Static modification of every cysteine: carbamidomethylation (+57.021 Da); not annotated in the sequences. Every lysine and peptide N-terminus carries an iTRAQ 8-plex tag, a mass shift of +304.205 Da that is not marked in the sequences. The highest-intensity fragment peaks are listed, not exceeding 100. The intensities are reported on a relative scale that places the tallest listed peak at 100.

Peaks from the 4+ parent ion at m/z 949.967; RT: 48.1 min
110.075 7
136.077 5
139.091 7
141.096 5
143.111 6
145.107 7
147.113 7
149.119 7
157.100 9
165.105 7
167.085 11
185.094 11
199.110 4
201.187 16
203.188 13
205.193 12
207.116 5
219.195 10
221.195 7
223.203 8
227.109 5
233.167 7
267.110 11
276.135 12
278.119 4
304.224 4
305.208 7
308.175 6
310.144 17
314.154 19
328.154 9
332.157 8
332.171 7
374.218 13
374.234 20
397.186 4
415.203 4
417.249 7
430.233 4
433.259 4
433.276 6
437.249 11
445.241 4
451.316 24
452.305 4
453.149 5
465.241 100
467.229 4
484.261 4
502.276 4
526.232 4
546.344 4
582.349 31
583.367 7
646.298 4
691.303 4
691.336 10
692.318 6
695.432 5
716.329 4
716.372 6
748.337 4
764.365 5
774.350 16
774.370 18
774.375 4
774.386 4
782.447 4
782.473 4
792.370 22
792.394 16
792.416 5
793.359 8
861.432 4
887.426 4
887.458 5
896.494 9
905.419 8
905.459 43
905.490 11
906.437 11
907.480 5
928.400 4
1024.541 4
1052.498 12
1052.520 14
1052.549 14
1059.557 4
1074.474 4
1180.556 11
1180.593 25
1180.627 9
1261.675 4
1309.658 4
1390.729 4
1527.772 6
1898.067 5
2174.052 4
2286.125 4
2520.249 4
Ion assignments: 451.32 = y1 +K; 582.35 = y2 +M; 695.43 = y3 +I; 782.47 = y4 +S; 1261.68 = y8; 1390.73 = y9 +E; 1527.77 = y10 +H; 2286.13 = y18; 2520.25 = y20 +SF; 465.24 = b1 +C; 691.34 = b3 +PE; 792.39 = b4 +T; 905.46 = b5 +L; 1052.55 = b6 +F; 1180.59 = b7 +Q; 774.38 = b4-H2O; 887.46 = b5-H2O; 437.25 = a1; 1024.54 = a6; 332.16 = int(PSF); 445.24 = int(PSFI); 136.08 = Imm-Y
ID: CPETLFQPSFIGMESAGIHETTYNSIMK
Confidence in the match: secure
Explained intensity: 36%
Bond coverage: 15 of 27
Neutral mass: 3795.839 Da

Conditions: Taxonomy: Felis catus. Tissue lysed in urea/thiourea, trypsin digestion, 8-plex iTRAQ labelling, SCX into 20 fractions, nanoLC on C18, TripleTOF 5600 data-dependent acquisition. Sample details: time: 7 days post-infection. Cleaved with trypsin. Spectrometer: TripleTOF 5600.